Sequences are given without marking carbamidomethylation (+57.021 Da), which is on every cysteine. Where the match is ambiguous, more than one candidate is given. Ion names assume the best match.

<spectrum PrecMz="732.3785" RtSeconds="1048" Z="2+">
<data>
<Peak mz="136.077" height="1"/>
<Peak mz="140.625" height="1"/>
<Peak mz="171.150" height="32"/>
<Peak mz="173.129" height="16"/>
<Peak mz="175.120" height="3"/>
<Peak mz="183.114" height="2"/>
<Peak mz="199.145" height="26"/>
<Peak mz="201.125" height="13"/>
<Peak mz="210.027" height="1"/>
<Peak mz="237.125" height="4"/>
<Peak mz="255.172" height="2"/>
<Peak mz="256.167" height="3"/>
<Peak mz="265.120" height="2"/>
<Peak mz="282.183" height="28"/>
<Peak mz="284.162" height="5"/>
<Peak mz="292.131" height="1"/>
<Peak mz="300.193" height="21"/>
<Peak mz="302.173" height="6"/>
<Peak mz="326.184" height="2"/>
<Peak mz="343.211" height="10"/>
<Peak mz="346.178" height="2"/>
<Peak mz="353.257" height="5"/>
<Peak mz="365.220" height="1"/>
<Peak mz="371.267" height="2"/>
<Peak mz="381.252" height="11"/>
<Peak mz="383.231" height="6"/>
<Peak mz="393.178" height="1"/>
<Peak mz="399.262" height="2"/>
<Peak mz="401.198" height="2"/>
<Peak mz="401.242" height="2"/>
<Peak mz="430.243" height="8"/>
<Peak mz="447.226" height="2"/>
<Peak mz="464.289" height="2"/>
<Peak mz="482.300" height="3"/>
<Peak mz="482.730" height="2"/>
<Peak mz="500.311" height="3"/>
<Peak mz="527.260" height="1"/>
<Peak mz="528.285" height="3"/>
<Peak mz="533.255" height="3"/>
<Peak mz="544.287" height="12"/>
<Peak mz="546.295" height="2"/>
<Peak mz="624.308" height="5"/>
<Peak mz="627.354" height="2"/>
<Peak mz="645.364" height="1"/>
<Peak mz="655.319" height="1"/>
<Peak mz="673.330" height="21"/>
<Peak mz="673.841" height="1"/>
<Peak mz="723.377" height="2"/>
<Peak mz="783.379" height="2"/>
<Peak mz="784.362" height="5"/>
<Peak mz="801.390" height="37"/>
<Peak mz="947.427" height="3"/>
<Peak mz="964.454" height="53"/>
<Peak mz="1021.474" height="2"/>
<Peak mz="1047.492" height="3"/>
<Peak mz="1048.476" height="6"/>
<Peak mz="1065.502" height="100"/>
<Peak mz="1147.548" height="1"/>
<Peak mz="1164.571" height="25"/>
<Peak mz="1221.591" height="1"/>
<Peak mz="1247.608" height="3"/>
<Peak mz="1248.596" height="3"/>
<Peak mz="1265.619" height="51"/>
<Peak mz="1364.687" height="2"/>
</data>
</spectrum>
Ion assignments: y1 +R 175.120 | y3 +PA 343.211 | y4 +S 430.243 | y5 +N 544.287 | y6 +E 673.330 | y7 +Q 801.390 | y7^2+ 401.198 | y8 +Y 964.454 | y8^2+ 482.730 | y9 +T 1065.502 | y9^2+ 533.255 | y10 +V 1164.571 | y11 +T 1265.619 | y12 +V 1364.687 | b2 +VV 199.145 | b3 +T 300.193 | b4 +V 399.262 | b5 +T 500.311 | y3-NH3 326.184 | y5-NH3 527.260 | y6-H2O 655.319 | y7-H2O 783.379 | y7-NH3 784.362 | y8-NH3 947.427 | y9-H2O 1047.492 | y9-NH3 1048.476 | y10-NH3 1147.548 | y11-H2O 1247.608 | y11-NH3 1248.596 | y11-H2O^2+ 624.308 | y12-H2O^2+ 673.841 | b3-H2O 282.183 | b4-H2O 381.252 | b5-H2O 482.300 | b6-H2O 645.364 | a2 171.150 | a4 371.267 | precursor-H2O^2+ 723.377 | internal-VT-CO 173.129 | internal-VT-H2O 183.114 | internal-VT 201.125 | internal-TY-CO 237.125 | internal-TY 265.120 | internal-TVT-H2O 284.162 | internal-YQ 292.131 | internal-TVT 302.173 | internal-TYQ 393.178 | internal-VTVT 401.242 | Y immonium 136.077
Peptide: VVTVTYQENSPAR
Certainty: secure, 99%
Modified residues: none; Calculated monoisotopic mass: 1462.7416 Da; Mass error: +0.6 ppm; Cleavages seen: 11 of 12; Precursor neutral mass: 1462.742 Da; Termini: one end was not made by the enzyme; Residues the ladder does not order: P11-A12

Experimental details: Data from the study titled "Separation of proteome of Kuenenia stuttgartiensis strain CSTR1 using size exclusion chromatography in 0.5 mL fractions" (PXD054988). Source organism: Candidatus Kuenenia stuttgartensis. Conditions of this sample: run type: fraction series; strain: CSTR1; material: cell extract; extract: size exclusion fraction F4 (0.5 mL); fraction: F4. The peptides come from proteins digested with trypsin. Instrument and fragmentation method: Orbitrap Fusion, HCD.